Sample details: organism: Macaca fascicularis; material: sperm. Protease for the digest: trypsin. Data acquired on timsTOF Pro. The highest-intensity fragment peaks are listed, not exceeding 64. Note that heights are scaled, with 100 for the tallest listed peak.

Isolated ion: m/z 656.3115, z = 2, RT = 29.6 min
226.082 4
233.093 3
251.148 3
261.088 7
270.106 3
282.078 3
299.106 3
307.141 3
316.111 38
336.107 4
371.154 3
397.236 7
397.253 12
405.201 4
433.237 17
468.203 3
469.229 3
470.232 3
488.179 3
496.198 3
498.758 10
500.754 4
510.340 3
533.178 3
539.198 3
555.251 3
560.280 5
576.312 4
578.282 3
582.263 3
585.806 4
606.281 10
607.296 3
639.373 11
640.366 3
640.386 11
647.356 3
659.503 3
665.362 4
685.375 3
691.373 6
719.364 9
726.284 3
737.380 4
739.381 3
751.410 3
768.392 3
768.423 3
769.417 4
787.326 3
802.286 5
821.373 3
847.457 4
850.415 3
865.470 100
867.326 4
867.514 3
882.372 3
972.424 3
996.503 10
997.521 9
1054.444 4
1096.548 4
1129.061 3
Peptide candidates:
#1 GEEMPEEIHLK - secure
Modified residues: none
Share of listed intensity explained: 58%
Backbone bonds with an ion: 6 of 10
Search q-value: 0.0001
Precursor neutral mass: 1310.608 Da
Peptide ends: one end was not made by the enzyme
Order not shown by the fragments: G1-E3, H9-K11
Peak labels: y7 (865.470) | b3 (316.111) | y7 2+ (433.237) | y3 (397.253) | y5 (639.373) | y8 2+ (498.758) | y8 (996.503) | PEEIH internal (606.281) | PEEIHL internal (719.364) | EM internal (261.088) | b7 (802.286) | y7-H2O (847.457) | EM-CO internal (233.093) | IH internal (251.148) | y4 (510.340) | y6 (768.423)